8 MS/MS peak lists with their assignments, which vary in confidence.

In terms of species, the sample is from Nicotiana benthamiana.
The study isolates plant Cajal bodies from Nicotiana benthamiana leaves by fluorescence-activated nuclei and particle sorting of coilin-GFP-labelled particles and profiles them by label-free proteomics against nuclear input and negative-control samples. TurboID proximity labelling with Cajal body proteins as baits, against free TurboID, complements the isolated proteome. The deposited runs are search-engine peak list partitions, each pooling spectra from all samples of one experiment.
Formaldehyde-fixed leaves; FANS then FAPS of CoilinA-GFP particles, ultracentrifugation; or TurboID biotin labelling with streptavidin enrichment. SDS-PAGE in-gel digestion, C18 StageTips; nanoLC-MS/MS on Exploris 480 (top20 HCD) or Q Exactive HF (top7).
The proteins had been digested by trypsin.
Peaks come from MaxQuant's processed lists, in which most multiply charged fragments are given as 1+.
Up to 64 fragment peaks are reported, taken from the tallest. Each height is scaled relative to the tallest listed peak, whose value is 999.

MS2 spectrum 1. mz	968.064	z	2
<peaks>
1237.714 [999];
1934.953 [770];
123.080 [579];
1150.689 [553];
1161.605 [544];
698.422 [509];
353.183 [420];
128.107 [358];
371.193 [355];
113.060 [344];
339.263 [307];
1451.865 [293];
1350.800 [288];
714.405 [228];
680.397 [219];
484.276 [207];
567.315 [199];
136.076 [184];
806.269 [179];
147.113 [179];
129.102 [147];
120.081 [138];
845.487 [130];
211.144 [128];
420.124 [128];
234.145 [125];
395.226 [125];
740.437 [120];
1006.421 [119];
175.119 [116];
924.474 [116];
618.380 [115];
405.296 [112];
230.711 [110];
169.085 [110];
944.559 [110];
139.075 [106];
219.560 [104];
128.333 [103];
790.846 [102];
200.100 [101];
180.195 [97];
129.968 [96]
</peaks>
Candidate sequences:
1. (+42.01)-ITNLTLSPSIIFGYLLK: 0.40
Annotation:
120.081: immonium F
128.107: a1
129.102: y1-18
136.076: immonium Y
147.113: y1
353.183: b3-18
371.193: b3
484.276: b4
567.315: b5-18
680.397: b6-18
698.422: b6
740.437: y6
1150.689: y10
1237.714: y11
1350.800: y12
1451.865: y13

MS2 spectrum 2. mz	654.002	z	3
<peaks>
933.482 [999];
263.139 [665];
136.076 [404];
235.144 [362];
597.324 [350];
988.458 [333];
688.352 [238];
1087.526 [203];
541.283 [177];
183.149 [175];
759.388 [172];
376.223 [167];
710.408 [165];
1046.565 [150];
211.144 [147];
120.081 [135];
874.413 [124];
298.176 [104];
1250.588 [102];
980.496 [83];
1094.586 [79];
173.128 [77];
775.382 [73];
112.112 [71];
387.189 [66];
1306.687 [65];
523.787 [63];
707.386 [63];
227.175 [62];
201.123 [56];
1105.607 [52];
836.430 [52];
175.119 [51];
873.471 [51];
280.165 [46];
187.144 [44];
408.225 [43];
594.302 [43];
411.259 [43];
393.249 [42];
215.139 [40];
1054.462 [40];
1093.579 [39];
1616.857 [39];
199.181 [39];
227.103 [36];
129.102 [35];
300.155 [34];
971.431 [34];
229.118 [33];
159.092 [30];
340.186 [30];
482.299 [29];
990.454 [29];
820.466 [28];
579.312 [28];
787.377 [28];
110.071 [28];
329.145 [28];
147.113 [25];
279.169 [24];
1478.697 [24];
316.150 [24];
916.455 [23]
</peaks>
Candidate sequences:
1. (+26.02)-LASLADLYVNDAFGTAHR: 0.90
Modifications: an acetaldehyde adduct on the N-terminus | Share of listed intensity explained: 68% | Cleavages seen: 13 of 17
Annotation:
110.071: immonium H
112.112: a1
120.081: immonium F
136.076: immonium Y
173.128: internal-SL-28
175.119: y1
183.149: a2
201.123: internal-SL
211.144: b2
229.118: internal-DL
235.144: internal-YV-28
263.139: internal-YV
280.165: b3-18
298.176: b3
300.155: internal-LAD
329.145: internal-VND
376.223: internal-LYV
387.189: internal-SLAD
393.249: b4-18
411.259: b4
482.299: b5
541.283: y5
579.312: b6-18
597.324: b6
688.352: y6
710.408: b7
759.388: y7
873.471: b8
874.413: y8
971.431: y9-17
980.496: precursor^2
988.458: y9
1087.526: y10
1250.588: y11
1478.697: y13

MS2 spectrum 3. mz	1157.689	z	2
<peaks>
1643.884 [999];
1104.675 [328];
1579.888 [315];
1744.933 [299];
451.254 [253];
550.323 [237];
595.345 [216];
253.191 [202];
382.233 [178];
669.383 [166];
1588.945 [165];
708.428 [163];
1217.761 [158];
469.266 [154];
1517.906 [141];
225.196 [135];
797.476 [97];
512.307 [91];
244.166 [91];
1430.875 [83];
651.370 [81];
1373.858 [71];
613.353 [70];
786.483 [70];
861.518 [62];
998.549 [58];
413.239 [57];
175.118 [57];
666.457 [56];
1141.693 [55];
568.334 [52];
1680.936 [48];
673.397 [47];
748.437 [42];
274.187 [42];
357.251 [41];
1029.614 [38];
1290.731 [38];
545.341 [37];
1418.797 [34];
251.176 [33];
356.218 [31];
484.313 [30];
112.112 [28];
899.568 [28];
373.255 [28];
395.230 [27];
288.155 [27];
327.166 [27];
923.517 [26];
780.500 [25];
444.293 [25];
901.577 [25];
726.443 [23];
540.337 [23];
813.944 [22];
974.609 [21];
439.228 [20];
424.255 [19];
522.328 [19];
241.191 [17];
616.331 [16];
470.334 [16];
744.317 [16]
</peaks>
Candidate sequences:
1. (+42.01)-LLSGVTIASGGVLPNINPVLLPK: 0.90
Modifications: acetylation on the N-terminus | Formula: C107H184N26O30 | Share of listed intensity explained: 35% | Cleavages seen: 16 of 22
Annotation:
241.191: a2
244.166: y2
251.176: b2-18
356.218: b3
357.251: y3
395.230: b4-18
413.239: b4
424.255: internal-VLPN
439.228: internal-PNIN
470.334: y4
484.313: a5
512.307: b5
595.345: b6-18
613.353: b6
666.457: y6
708.428: b7-18
726.443: b7
780.500: y7
797.476: b8
923.517: b10-18
998.549: b11
1104.675: y10
1217.761: y11
1373.858: y13
1430.875: y14
1517.906: y15
1588.945: y16

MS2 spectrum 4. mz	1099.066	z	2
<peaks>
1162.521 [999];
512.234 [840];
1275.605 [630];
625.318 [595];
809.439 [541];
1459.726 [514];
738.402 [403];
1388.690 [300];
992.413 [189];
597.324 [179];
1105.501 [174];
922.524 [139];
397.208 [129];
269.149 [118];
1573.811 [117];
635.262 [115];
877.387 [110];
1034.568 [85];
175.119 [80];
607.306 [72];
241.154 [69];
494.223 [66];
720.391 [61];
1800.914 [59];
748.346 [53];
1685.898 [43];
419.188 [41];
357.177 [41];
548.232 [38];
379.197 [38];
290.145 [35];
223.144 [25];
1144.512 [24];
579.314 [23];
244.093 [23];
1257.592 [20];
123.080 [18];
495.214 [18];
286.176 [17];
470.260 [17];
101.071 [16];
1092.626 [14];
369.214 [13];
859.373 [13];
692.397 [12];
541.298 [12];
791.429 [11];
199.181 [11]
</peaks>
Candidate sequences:
1. (+26.02)-ELQDIIAILGLDELSEEDR: 0.90
Modifications: an acetaldehyde adduct on the N-terminus | Share of listed intensity explained: 95% | Cleavages seen: 17 of 18
Annotation:
101.071: immonium Q
175.119: y1
241.154: a2
244.093: internal-QD
269.149: b2
290.145: y2
357.177: internal-LQD
369.214: a3
379.197: b3-18
397.208: b3
419.188: y3
470.260: internal-LQDI
494.223: b4-18
512.234: b4
548.232: y4
597.324: a5
607.306: b5-18
625.318: b5
635.262: y5
720.391: b6-18
738.402: b6
748.346: y6
791.429: b7-18
809.439: b7
859.373: y7-18
877.387: y7
922.524: b8
992.413: y8
1092.626: b10
1105.501: y9
1144.512: y10-18
1162.521: y10
1257.592: y11-18
1275.605: y11
1388.690: y12
1459.726: y13
1685.898: y15
1800.914: y16

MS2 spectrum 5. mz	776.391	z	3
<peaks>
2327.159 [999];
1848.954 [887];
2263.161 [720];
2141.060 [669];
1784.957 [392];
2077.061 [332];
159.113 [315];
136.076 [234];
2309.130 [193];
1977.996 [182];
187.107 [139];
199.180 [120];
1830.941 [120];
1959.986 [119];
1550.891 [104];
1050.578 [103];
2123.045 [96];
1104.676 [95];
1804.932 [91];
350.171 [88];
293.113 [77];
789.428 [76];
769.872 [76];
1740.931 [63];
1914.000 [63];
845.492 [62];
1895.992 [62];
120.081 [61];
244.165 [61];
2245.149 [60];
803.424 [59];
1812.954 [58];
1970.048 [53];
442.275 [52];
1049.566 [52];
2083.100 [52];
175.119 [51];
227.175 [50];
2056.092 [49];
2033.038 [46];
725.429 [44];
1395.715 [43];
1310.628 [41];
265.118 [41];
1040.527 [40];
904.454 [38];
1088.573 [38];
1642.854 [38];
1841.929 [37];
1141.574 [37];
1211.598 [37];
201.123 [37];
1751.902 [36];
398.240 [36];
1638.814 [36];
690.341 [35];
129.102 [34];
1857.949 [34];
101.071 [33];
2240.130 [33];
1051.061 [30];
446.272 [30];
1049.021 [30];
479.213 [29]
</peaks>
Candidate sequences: not identified

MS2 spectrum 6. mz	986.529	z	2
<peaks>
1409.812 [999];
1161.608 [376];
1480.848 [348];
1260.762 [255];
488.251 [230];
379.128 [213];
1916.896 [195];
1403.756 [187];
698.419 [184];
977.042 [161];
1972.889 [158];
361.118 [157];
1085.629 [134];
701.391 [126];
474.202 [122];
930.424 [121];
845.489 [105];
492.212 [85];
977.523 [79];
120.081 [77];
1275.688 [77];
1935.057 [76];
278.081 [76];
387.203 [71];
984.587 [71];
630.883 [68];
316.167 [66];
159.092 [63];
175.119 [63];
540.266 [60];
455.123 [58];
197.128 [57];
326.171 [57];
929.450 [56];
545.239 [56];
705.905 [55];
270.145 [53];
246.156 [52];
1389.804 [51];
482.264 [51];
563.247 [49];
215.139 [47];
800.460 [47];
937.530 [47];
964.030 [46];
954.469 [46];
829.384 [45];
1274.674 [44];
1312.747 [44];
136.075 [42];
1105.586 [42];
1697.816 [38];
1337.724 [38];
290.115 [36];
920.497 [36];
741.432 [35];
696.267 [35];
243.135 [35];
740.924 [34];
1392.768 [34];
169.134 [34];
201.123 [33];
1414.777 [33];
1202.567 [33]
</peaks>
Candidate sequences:
1. M(+31.99)NTIAPNLTALVGELVGAR: 0.90
Modifications: dioxidation on M1 | Formula: C84H146N24O28S | Share of listed intensity explained: 46% | Cleavages seen: 11 of 18
Annotation:
175.119: y1
197.128: internal-TI-18
215.139: internal-TI
243.135: internal-EL
246.156: y2
278.081: b2
361.118: b3-18
379.128: b3
474.202: b4-18
492.212: b4
545.239: b5-18
563.247: b5
701.391: y7
740.924: y15^2
741.432: y15^2 13C
800.460: y8
977.523: precursor-18^2
984.587: y10
1085.629: y11
1312.747: y13
1392.768: y14-17
1409.812: y14
1480.848: y15

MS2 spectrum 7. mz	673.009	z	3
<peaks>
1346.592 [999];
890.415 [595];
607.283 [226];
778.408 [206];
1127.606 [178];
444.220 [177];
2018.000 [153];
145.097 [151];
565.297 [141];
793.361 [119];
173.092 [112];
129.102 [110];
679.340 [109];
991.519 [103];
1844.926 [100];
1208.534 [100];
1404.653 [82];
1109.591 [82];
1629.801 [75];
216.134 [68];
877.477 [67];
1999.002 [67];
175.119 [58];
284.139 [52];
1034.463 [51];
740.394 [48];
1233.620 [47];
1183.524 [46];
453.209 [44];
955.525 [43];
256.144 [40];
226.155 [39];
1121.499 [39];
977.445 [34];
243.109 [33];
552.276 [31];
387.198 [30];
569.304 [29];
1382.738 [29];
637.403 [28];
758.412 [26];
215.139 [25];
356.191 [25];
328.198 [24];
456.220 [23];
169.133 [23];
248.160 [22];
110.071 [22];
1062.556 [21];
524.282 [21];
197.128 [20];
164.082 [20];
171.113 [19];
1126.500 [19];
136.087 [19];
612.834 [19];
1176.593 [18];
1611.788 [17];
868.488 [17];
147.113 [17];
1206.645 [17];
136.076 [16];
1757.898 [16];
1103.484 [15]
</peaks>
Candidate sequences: not identified

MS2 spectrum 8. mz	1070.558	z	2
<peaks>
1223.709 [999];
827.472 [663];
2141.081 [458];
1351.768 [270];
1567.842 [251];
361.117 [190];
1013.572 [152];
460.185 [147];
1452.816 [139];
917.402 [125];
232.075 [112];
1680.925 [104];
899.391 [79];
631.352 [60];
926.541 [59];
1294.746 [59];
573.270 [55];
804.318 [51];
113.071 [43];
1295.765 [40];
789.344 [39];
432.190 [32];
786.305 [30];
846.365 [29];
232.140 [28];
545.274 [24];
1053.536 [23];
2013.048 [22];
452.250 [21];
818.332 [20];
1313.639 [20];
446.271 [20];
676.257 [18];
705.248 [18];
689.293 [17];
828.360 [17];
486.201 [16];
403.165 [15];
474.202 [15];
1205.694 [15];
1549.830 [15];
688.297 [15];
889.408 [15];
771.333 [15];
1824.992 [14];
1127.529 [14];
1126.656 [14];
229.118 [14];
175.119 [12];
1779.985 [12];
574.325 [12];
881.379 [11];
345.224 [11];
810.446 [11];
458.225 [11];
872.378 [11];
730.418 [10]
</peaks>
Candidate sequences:
1. (+43.01)-GMEVIDTGAPISVPVGGATLGR: 0.85
Modifications: carbamylation on the N-terminus | Formula: C91H154N26O31S | Share of listed intensity explained: 82% | Cleavages seen: 19 of 21
Annotation:
175.119: y1
229.118: internal-EV
232.075: b2
232.140: y2
345.224: y3
361.117: b3
432.190: a4
446.271: y4
460.185: b4
545.274: a5
573.270: b5
574.325: y6
631.352: y7
688.297: b6
730.418: y8
771.333: b7-18
789.344: b7
810.446: y9-17
827.472: y9
828.360: b8-18
846.365: b8
889.408: a9
899.391: b9-18
917.402: b9
926.541: y10
1013.572: y11
1126.656: y12
1127.529: b11
1205.694: y13-18
1223.709: y13
1294.746: y14
1313.639: b13
1351.768: y15
1452.816: y16
1549.830: y17-18
1567.842: y17
1680.925: y18
1779.985: y19